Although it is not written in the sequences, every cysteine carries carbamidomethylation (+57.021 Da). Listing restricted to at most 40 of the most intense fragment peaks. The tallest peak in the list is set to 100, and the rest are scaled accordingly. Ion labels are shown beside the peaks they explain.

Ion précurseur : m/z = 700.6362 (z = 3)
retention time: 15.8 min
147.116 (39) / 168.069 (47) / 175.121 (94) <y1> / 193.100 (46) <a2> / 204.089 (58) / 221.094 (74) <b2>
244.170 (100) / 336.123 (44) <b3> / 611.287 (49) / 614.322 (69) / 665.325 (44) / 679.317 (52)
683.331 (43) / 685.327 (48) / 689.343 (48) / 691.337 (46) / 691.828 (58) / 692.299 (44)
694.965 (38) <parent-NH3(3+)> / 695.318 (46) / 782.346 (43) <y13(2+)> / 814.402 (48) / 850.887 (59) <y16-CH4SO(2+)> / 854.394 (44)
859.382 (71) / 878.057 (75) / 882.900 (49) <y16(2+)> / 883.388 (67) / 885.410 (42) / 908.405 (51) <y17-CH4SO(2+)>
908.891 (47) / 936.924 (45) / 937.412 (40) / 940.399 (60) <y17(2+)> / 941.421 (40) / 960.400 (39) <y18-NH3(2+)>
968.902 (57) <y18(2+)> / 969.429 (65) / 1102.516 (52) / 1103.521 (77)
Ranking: {"YGDGGSSFQSTTGHCVHM[+15.9949]R": "high, 90%"}
Monoisotopic mass: 2098.8585 Da | Error: +13.4 ppm | Cleavages seen: 5 of 18 | Protein match: Heterogeneous nuclear ribonucleoprotein H2 (HNRNPH2, P55795) | Precursor neutral mass: 2098.887 Da | Residues the ladder does not order: G4-S6, S7-M18

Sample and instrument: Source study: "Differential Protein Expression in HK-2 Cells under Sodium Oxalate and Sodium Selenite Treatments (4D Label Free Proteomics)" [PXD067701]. The sample was taken from Homo sapiens. Recorded for this sample: strain: HK-2; material: cells; treatment: sodium oxalate. Enzymatic digestion was performed using trypsin. Acquired on Q Exactive with HCD.